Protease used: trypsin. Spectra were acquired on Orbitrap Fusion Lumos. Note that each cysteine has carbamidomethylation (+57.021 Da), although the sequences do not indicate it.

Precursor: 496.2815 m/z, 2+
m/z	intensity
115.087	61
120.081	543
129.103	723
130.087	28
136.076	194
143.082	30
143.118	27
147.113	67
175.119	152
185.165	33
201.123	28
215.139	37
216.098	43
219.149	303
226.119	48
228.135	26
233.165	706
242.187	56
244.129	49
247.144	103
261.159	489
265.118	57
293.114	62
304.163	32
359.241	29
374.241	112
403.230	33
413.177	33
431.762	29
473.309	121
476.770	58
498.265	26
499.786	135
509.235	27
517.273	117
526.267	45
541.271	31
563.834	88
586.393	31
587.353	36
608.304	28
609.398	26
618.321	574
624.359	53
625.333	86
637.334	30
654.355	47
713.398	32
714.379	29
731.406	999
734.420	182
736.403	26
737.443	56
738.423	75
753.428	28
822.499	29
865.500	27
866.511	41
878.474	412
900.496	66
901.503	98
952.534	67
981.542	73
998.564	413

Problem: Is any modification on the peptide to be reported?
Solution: Negative.

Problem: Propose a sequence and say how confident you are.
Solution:
- IFITNVER (99%)

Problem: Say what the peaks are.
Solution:
| m/z | ion |
|---|---|
| 731.406 | y6 |
| 233.165 | a2 |
| 618.321 | y5 |
| 120.081 | imm. F |
| 261.159 | b2 |
| 878.474 | y7 |
| 175.119 | y1 |
| 517.273 | y4 |
| 374.241 | b3 |
| 216.098 | TN internal |
| 215.139 | IT internal |
| 403.230 | y3 |
| 713.398 | y6-H2O |
| 304.163 | y2 |
| 714.379 | y6-NH3 |
Apparently also in the isolation window: AAYEVSQLQHAIR/3 at m/z 495.93, with b2 143.082, y3 359.241, y5 624.359, y6 737.443, y7 865.500, y8 952.534